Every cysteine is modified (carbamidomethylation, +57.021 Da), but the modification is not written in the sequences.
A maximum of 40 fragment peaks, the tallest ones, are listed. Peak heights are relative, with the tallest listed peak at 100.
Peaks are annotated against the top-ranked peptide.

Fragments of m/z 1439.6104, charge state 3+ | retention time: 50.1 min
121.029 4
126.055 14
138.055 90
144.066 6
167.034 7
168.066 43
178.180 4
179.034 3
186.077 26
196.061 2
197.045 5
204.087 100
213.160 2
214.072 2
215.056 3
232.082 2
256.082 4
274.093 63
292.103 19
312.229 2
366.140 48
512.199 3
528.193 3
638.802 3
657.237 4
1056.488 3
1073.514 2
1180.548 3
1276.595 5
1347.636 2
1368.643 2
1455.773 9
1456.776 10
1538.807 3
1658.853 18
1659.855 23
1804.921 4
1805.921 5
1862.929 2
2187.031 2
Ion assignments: 1073.51 (y10+), 213.16 (b2+ +VL), 312.23 (b3+ +V), 1056.49 (y10-NH3+), 138.06 (ox HexNAc fragment), 144.07 (ox HexNAc fragment), 168.07 (ox HexNAc-2H2O), 186.08 (ox HexNAc-H2O), 204.09 (ox HexNAc), 274.09 (ox NeuAc-H2O), 292.10 (ox NeuAc), 366.14 (ox HexHexNAc), 528.19 (ox Hex2HexNAc), 657.24 (ox HexHexNAcNeuAc), 1455.77 (Y0+), 1658.85 (Y1+), 1456.78 (Y0+ iso1), 1659.86 (Y1+ iso1)
Proposed peptide: VLVAPPSEEANTTK carrying about 2861 Da of N-glycan of unsettled composition
Probability correct: 90%
Measured neutral mass: 4315.809 Da

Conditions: Experimental condition: organism: Mus musculus; material: brain; treatment: untreated; extract: MAX glycopeptide enrichment. Cleaved with trypsin. The instrument was Orbitrap Fusion Lumos, and the fragmentation method was HCD.